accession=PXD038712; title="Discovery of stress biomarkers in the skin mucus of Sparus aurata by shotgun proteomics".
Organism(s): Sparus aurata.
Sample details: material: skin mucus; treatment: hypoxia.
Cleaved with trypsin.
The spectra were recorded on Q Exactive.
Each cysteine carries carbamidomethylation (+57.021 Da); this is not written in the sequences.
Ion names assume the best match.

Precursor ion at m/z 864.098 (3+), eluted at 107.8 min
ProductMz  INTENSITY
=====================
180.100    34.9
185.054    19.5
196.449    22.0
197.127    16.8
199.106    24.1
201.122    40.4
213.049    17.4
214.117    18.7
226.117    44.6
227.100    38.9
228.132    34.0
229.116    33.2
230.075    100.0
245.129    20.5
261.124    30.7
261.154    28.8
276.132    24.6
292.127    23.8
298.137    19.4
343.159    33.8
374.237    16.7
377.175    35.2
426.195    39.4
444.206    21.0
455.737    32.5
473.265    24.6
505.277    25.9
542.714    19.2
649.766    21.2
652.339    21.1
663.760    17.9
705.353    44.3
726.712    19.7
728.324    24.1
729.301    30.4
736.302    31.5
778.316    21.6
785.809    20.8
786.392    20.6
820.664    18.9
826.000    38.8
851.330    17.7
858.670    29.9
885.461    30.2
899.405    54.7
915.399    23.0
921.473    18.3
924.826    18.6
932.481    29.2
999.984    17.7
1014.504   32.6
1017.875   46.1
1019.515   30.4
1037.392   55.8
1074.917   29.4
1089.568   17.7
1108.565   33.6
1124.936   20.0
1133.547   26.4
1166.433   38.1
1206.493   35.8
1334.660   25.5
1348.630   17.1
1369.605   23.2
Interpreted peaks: y2 261.154; y3 374.237; y4 505.277; y6 705.353; y8 932.481; y9 1019.515; y10 1133.547; y12 1348.630; b7 786.392; b8 885.461; b9 1014.504
Match: IKDSEVNVEIDSQNSNLAEMLNK
Probability correct: 99%
Not ruled out: none in contention
Elemental formula: C107H180N30O42S
Calculated mass: 2589.2592 Da
Protein match: Keratin, type I cytoskeletal 18-like (LOC115577206, A0A671WW90)
Protein positions: 272-294
Organism: Sparus aurata
Observed mass: 2589.272 Da
Order not fixed by the main ion series: I1-N7, I10-D11, S12-Q13, N16-L17, A18-E19, N22-K23